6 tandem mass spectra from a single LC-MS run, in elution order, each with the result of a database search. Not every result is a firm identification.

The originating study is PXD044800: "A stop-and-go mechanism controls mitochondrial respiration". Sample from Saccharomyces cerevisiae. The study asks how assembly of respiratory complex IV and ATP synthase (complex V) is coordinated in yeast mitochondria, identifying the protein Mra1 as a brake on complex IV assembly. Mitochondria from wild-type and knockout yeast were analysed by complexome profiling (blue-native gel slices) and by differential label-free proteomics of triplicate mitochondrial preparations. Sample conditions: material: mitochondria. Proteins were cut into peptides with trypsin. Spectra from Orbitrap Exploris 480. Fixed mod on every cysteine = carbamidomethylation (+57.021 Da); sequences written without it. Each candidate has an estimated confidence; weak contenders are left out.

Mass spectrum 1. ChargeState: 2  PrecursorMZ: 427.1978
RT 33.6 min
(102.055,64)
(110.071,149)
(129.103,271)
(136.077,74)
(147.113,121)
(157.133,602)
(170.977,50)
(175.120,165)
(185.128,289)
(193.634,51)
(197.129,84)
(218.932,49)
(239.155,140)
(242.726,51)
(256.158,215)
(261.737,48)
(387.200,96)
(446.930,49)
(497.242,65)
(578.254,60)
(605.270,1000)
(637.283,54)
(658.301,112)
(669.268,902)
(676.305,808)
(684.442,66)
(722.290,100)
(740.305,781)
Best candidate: IASMM[Oxidation]ER
Match confidence: low, 50%
Next best: IASM[Oxidation]MER - low, 40%
Localization is not certain.
Annotation, taking the likeliest candidate:
102.06,Imm-E
157.13,a2
175.12,y1
185.13,b2
387.20,y3-CH4SO
605.27,y5-CH4SO
669.27,y5
676.31,y6-CH4SO
722.29,y6-H2O
740.31,y6

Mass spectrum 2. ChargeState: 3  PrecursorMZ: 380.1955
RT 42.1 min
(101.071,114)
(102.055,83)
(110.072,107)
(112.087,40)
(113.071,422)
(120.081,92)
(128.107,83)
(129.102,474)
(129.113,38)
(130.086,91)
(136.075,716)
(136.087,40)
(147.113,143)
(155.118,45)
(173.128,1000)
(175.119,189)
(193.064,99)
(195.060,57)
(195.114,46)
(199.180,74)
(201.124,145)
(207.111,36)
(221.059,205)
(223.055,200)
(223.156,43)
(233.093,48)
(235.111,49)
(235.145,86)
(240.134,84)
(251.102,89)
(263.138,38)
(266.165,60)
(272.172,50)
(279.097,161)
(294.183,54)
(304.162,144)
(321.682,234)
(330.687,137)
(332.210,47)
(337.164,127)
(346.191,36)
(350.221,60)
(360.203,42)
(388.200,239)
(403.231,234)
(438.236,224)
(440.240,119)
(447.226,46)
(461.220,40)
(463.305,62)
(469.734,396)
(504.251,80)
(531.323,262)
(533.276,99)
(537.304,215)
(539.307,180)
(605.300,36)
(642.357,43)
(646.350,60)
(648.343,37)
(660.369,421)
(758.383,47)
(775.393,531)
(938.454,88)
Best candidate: TVYDEKVER
Match confidence: very high, 99%
Annotation:
102.06,Imm-E
112.09,Imm-R-NH3
129.11,Imm-R
136.08,Imm-Y
173.13,a2
175.12,y1
201.12,b2
235.15,VY-CO internal
251.10,YD-CO internal
263.14,VY internal
266.17,y4++
279.10,YD internal
304.16,y2
321.68,y5-H2O++
330.69,y5++
388.20,y6++
403.23,y3
461.22,y7-NH3++
469.73,y7++
531.32,y4
642.36,y5-H2O
660.37,y5
775.39,y6
938.45,y7

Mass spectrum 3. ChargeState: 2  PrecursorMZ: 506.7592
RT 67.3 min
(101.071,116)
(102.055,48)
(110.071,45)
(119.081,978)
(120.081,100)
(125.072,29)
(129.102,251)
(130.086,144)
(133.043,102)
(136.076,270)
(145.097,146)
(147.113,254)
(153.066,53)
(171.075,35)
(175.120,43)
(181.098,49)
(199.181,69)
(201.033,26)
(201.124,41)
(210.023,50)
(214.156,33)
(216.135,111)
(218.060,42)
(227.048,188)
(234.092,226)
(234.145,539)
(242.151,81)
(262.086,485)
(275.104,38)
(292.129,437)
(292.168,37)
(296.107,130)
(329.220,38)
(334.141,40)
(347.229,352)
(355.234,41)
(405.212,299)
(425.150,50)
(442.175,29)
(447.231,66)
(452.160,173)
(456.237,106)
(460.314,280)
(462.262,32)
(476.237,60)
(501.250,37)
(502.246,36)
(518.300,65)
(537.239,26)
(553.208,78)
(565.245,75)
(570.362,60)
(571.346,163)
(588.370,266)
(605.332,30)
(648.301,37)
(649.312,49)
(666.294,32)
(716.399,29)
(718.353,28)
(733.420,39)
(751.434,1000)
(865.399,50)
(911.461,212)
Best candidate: TCYQILSK
Match confidence: very high, 99%
Annotation:
101.07,Imm-Q
129.10,y1-H2O
130.09,y1-NH3
133.04,Imm-C(cam)
136.08,Imm-Y
147.11,y1
201.12,LS internal
214.16,QI-CO internal
216.14,y2-H2O
234.09,a2
234.15,y2
242.15,QI internal
262.09,b2
292.13,YQ internal
329.22,y3-H2O
347.23,y3
355.23,QIL internal
405.21,YQI internal
425.15,b3
447.23,y7-H2O++
452.16,CYQ internal
456.24,y7++
460.31,y4
518.30,YQIL internal
553.21,b4
565.25,CYQI internal
570.36,y5-H2O
571.35,y5-NH3
588.37,y5
666.29,b5
733.42,y6-H2O
751.43,y6
911.46,y7

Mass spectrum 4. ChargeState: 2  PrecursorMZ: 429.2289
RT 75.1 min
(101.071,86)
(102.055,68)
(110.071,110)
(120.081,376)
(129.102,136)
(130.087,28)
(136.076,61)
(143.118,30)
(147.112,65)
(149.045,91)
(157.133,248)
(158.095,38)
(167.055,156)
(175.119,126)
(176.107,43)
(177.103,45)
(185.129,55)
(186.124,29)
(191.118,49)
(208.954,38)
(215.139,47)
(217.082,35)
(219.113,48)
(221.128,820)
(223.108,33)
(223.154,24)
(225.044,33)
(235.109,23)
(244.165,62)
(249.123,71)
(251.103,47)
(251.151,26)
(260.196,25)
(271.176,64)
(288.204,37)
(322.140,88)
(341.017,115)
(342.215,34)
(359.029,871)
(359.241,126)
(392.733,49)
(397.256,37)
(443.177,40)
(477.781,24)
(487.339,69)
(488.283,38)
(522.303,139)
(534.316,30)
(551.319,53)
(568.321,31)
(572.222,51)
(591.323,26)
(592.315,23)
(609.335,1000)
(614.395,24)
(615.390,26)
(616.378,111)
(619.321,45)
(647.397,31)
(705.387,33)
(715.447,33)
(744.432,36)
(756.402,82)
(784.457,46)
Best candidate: TFSYAIR
Match confidence: very high, 99%
Annotation:
120.08,Imm-F
136.08,Imm-Y
158.10,y1-NH3
175.12,y1
221.13,a2
223.11,SY-CO internal
235.11,FS internal
249.12,b2
251.10,SY internal
271.18,y2-NH3
288.20,y2
322.14,SYA internal
342.22,y3-NH3
359.24,y3
522.30,y4
591.32,y5-H2O
609.34,y5
756.40,y6
Likely also present: AIFAVHLHHLK/3 at m/z 429.26, with y1 147.11, b2 185.13, y2 260.20, y3 397.26, y4 534.32, y5 647.40, y6 784.46

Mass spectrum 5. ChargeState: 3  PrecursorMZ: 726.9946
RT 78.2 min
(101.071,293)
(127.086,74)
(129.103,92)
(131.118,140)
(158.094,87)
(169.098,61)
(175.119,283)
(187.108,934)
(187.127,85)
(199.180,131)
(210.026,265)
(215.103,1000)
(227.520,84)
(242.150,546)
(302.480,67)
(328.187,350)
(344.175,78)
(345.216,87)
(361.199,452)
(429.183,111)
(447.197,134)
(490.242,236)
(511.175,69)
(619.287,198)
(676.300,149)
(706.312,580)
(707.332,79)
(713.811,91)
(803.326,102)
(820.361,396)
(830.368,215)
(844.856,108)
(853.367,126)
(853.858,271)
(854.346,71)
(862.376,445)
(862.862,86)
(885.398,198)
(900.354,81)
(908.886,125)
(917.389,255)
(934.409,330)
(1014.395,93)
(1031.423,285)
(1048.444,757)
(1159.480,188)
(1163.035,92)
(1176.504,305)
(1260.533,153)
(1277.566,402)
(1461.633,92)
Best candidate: DVIQPTTM[Oxidation]TQNNNSEEWR
Match confidence: very high, 99%
Annotation:
101.07,Imm-Q
158.09,y1-NH3
175.12,y1
187.11,a2
215.10,b2
242.15,IQ internal
328.19,b3
344.18,y2-NH3
361.20,y2
490.24,y3
619.29,y4
676.30,PTTM[Oxidation]TQ internal
706.31,y5
803.33,y6-NH3
820.36,y6
830.37,y14-CH4SO++
853.37,y14-H2O++
853.86,y14-NH3++
862.38,y14++
885.40,b8-NH3
917.39,y7-NH3
934.41,y7
1031.42,y8-NH3
1048.44,y8
1159.48,y9-NH3
1176.50,y9
1260.53,y10-NH3
1277.57,y10
1461.63,y12-CH4SO

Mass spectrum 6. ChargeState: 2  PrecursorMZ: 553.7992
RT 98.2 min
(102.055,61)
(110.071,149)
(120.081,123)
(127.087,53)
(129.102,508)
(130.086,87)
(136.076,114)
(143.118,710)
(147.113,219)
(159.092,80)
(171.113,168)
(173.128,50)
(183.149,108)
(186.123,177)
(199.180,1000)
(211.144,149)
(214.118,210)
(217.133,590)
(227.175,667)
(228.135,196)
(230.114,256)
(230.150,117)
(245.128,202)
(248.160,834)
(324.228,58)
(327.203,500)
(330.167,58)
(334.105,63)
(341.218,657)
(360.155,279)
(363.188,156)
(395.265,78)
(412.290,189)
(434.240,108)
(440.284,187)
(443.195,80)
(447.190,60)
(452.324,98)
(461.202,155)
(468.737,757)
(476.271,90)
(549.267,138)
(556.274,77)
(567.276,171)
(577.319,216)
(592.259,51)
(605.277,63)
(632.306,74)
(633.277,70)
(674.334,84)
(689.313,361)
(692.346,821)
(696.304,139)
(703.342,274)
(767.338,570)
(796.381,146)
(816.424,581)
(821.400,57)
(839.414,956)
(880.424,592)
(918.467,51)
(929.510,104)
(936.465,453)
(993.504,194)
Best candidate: ILIAM[Oxidation]DWTK
Match confidence: very high, 99%
Annotation:
129.10,y1-H2O
130.09,y1-NH3
147.11,y1
159.09,Imm-W
199.18,a2
227.18,b2
230.15,y2-H2O
248.16,y2
334.11,AM[Oxidation]D internal
434.24,y3
447.19,IAM[Oxidation]D internal
549.27,y4
632.31,y5-CH4SO
696.30,y5
703.34,y6-CH4SO
767.34,y6
816.42,y7-CH4SO
880.42,y7
929.51,y8-CH4SO
993.50,y8
Likely also present: GLPFDTIDTK/2 at m/z 553.79, with b2 171.11, y3 363.19, y4 476.27, y5 577.32, y6 692.35, y7 839.41, y8 936.47